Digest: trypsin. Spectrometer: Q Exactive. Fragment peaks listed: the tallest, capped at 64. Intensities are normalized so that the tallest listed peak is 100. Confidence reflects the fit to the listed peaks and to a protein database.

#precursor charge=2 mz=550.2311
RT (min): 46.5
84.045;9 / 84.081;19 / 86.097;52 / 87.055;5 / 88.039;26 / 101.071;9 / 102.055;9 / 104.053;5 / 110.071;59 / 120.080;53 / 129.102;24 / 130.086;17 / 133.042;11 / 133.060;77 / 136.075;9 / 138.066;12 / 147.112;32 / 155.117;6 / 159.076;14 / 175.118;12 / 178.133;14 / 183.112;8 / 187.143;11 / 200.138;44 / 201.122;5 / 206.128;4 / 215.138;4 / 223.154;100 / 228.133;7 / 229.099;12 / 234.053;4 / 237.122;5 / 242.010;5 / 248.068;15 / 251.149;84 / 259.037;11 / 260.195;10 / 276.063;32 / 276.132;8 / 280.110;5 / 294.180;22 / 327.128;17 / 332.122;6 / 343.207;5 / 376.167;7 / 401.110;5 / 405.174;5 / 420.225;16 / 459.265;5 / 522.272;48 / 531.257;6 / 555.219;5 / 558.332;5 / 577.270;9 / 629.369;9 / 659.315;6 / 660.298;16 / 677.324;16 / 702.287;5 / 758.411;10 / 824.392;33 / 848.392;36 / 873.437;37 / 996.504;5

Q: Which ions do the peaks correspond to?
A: 147.112 y1 +K | 260.195 y2 +L | 420.225 y3 +C(cam) | 677.324 y5 +QE | 824.392 y6 +F | 276.063 b2 +DC(cam) | 129.102 y1-H2O | 130.086 y1-NH3 | 531.257 y4-H2O | 659.315 y5-H2O | 660.298 y5-NH3 | 88.039 a1 | 248.068 a2 | 405.174 int(FQE) | 84.045 immonium E-H2O | 84.081 immonium K-NH3 | 86.097 immonium L/I | 101.071 immonium Q | 102.055 immonium E | 120.080 immonium F | 133.042 immonium C(cam)

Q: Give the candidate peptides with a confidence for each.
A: {"DC(cam)FQEC(cam)LK": "99%"}

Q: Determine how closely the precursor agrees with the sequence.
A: Compared with the calculated m/z (550.2310), the error amounts to +0.2 ppm.

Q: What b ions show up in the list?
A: b2.